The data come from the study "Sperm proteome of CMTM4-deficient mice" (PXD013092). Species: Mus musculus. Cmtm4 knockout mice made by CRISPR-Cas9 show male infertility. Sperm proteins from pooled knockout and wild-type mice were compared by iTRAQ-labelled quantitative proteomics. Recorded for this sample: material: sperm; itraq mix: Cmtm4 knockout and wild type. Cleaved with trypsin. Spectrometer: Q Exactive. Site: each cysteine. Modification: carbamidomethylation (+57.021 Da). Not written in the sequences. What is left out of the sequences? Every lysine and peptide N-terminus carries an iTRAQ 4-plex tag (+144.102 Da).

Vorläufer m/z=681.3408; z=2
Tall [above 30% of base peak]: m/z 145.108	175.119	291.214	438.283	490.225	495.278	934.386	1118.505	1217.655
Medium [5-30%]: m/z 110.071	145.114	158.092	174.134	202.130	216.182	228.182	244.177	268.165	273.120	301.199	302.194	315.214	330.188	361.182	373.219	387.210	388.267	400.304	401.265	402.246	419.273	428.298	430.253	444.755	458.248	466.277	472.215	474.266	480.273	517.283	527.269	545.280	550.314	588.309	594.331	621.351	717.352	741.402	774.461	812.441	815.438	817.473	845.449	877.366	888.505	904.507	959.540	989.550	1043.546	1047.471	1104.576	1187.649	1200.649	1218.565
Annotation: 145.108 = intact tag, 158.092 = y1-NH3, 175.119 = y1, 216.182 = a1, 244.177 = b1, 273.120 = GQS internal, 315.214 = b2, 361.182 = y3, 400.304 = a3, 428.298 = b3, 472.215 = y4-H2O, 490.225 = y4, 877.366 = y8, 934.386 = y9, 1047.471 = y10, 1118.505 = y11
Best match: VAIGGQSDEGER
Match confidence: 99%
Elemental formula: C52[13C]3H92N17[15N]O22
Theoretical neutral mass: 1360.6705 Da
Error: -2.5 ppm
Matched intensity: 37%
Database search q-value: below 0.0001
Neutral mass: 1360.667 Da
Order not fixed by the main ion series: G5-D8, G10-E11